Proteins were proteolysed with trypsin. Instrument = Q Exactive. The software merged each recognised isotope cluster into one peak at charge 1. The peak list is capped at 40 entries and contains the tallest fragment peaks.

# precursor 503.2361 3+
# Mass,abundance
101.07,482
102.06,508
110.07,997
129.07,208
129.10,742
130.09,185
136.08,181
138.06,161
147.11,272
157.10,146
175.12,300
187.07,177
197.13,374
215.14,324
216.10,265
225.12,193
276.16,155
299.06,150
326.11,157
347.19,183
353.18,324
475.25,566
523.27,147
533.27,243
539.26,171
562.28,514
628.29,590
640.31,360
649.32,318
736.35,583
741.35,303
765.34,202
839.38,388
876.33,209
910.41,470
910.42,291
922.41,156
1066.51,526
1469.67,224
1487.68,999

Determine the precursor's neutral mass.
By the relation M = (m/z − 1.00728) × 3, M is 1506.686 Da.

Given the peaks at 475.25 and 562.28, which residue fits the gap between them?
Here the gap is 87.03, a match for serine (S) with its residue mass of 87.03.

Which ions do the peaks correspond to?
{"y(1)": 147.11, "y(2)": 276.16, "y(3)": 347.19, "y(5)": 475.25, "y(6)": 562.28, "y(7)": 649.32, "y(8)": 736.35, "y(10)": 922.41, "y(1)-H2O": 129.10, "y(1)-NH3": 130.09, "b(2)-H2O": 225.12, "b(3)-H2O": 353.18, "a(1)": 102.06, "a(2)": 215.14, "SGA internal": 216.10, "immonium Q": 101.07}

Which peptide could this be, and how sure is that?
ELQSQGESSSGAAEK
Match probability: 99%
Also possible: none close